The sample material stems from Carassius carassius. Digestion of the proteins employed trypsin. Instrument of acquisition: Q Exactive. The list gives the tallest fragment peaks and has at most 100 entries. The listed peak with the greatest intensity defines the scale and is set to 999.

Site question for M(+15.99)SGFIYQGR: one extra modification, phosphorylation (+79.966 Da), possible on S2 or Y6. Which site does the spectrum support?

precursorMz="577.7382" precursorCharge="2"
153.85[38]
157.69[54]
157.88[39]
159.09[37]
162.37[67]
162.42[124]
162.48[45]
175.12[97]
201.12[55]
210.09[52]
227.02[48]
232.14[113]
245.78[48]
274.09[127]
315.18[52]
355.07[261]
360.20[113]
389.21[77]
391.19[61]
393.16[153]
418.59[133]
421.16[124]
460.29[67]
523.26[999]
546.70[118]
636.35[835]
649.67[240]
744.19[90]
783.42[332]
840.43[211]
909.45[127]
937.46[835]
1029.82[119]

Modification site S2, peptide M(+15.99)S(+79.97)GFIYQGR. On the basis of y4 at 523.26, y5 at 636.35 and y6 at 783.42, the site that fits is S2, not Y6.

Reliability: very strong
Assignments:
y1 175.12
y2 232.14
y3 360.20
y4 523.26
y5 636.35
y6 783.42
y7 840.43
y8-H3PO4 909.45
b3-H3PO4 274.09
b4-H3PO4 421.16